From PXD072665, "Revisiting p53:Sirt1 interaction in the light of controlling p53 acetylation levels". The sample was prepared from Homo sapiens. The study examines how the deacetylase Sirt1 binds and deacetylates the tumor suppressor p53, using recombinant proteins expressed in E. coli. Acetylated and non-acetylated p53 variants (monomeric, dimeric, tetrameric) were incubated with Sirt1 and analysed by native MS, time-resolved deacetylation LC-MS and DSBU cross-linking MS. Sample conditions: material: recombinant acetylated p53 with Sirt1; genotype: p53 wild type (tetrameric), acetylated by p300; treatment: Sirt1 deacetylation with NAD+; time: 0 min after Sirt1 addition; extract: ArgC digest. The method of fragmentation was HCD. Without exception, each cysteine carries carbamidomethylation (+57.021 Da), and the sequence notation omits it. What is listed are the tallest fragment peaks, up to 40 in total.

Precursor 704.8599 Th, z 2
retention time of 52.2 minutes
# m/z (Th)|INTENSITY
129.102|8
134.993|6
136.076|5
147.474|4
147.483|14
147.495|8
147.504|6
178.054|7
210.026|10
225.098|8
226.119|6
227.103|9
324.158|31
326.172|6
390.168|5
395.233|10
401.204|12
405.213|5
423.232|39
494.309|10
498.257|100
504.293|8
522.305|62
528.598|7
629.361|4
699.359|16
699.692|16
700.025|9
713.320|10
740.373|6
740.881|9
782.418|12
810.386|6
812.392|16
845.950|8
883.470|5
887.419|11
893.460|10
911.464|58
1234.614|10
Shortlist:
1. HSVVVPYEPPEVG | 0.99
Mods: none
Calculated monoisotopic mass: 1407.7034 Da
Source protein: Cellular tumor antigen p53 (TP53, P04637)
Location: 214-226
Protein's organism: Homo sapiens
Cleavage: one end was not made by the enzyme
Fragment annotation: 401.204: y4 | 498.257: y5 +P | 887.419: y8 +PYE | 225.098: b2 +HS | 423.232: b4 +VV | 522.305: b5 +V | 782.418: b7 +PY | 911.464: b8 +E | 1234.614: b11 +PPE | 504.293: b5-18 | 893.460: b8-18 | 494.309: a5 | 883.470: a8 | 227.103: int EP | 324.158: int EPP | 326.172: int PEV | 390.168: int PYE | 713.320: int PYEPPE | 136.076: imm. Y